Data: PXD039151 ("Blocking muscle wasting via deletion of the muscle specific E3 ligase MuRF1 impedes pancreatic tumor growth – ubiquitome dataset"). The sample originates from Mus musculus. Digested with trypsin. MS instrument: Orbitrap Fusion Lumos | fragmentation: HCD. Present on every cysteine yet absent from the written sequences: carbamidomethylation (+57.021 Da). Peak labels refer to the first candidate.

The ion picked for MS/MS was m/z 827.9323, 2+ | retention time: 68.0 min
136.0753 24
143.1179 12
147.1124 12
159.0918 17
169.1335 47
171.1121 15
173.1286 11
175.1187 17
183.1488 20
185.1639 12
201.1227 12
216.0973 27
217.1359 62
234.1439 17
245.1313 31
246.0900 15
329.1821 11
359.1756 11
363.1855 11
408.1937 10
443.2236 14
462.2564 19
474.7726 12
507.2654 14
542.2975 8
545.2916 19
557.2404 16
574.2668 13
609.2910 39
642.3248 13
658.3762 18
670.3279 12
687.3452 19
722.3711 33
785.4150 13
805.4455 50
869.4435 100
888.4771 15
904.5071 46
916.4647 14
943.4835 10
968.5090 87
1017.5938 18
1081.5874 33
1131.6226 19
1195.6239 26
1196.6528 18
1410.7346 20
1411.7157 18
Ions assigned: y1 at 147.1124, y2 at 234.1439, y3 at 363.1855, y4 at 462.2564, y5 at 609.2910, y6 at 722.3711, y7 at 869.4435, y8 at 968.5090, y9 at 1081.5874, y10 at 1195.6239, y12 at 1410.7346, b2 at 245.1313, b3 at 359.1756, b5 at 574.2668, b6 at 687.3452, y5-CH4SO at 545.2916, y6-CH4SO at 658.3762, y7-CH4SO at 805.4455, y8-CH4SO at 904.5071, y9-CH4SO at 1017.5938, b5-NH3 at 557.2404, b6-NH3 at 670.3279, b8-NH3 at 916.4647, a2 at 217.1359, int NT at 216.0973, int MN at 246.0900, int TNL at 329.1821, int FIM(ox) at 408.1937, int NTNL at 443.2236, int VFIM(ox) at 507.2654
Suggested sequence: LMNTNLVFIM(ox)VESK
Est. probability: 99%
Error: +1.8 ppm; Intensity explained: 72%; Backbone bonds with an ion: 12 of 13; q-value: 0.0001; Source protein: Voltage-dependent calcium channel subunit alpha-2/delta-1 (Cacna2d1, O08532); Position in protein: 1008-1021; Species: Mus musculus; Precursor neutral mass: 1653.850 Da; Residues whose order the peaks leave open: L1-M2